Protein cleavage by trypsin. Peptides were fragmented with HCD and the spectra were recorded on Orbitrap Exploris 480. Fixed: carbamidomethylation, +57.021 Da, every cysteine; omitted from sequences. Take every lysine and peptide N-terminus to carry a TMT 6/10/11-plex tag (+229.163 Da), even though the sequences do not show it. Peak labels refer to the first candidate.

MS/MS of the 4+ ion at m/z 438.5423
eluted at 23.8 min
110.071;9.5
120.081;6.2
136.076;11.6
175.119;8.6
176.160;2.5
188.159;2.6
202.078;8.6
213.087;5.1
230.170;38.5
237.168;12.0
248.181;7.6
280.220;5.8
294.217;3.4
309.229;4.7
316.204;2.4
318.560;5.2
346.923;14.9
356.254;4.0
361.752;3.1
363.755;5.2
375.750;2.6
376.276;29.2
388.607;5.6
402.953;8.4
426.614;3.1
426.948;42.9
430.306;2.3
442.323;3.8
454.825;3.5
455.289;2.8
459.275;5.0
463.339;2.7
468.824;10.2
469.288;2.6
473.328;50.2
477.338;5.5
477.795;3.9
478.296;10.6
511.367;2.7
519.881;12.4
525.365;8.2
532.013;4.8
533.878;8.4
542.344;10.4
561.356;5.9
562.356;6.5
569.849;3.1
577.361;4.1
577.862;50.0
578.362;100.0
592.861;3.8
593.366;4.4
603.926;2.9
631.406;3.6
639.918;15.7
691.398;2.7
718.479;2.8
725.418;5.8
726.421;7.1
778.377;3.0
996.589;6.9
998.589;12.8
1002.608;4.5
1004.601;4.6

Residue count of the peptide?
Residues: 9.

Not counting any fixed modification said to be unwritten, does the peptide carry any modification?
No reportable modification.

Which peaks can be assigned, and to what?
376.276 y1 +K; 473.328 y2 +P; 237.168 y2++; 294.217 b1++ +K; 477.338 b4++ +RPL; 318.560 b4+++; 533.878 b5++ +L; 356.254 b5+++; 388.607 b6+++ +P; 639.918 b7++ +D; 426.948 b7+++; 363.755 b2-NH3++; 468.824 b4-NH3++; 525.365 b5-NH3++; 631.406 b7-NH3++; 230.170 cleaved tag

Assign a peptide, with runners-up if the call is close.
KRPLLPDPK
Estimated probability: 90%

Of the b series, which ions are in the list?
b1, b4, b5, b6 and b7.